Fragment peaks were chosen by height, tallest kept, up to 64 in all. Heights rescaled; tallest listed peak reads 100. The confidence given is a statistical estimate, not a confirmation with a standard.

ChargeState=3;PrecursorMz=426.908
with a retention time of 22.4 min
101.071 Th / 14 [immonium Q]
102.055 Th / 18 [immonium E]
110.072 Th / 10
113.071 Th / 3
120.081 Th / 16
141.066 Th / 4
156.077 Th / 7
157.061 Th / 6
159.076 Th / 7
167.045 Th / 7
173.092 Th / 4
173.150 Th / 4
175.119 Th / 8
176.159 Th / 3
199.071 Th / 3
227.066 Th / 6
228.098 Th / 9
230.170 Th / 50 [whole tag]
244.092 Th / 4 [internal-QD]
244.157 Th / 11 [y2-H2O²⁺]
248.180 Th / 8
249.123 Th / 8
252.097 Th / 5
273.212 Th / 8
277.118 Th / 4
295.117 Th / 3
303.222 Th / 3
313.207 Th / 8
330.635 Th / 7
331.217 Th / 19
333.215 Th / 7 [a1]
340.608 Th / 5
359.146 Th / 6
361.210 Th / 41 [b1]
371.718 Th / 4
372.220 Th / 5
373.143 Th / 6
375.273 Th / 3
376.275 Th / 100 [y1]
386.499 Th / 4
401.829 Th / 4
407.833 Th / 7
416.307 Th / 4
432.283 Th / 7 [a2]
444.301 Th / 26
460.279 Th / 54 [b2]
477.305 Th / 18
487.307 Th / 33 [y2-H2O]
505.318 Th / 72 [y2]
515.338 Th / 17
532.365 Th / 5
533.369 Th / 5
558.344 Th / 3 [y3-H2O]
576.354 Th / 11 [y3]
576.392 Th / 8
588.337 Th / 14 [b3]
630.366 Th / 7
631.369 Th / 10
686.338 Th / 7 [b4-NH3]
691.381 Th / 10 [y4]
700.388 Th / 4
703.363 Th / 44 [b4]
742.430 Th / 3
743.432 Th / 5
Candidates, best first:
* (+229.16)-MVQDAEK(+229.16) (confidence 99%)
Modifications: a TMT 6/10/11-plex tag on the N-terminus and a TMT 6/10/11-plex tag on K7
Elemental formula: C49[13C]8H97N11[15N]2O17S
Theoretical neutral mass: 1277.7055 Da
Explained intensity: 61%
Bonds covered: 6 of 6

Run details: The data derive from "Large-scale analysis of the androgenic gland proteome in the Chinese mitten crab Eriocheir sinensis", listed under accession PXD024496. The sample was taken from Eriocheir sinensis. The sample: material: androgenic gland. The enzyme used for digestion was trypsin. How were the spectra acquired? On Q Exactive HF, using HCD.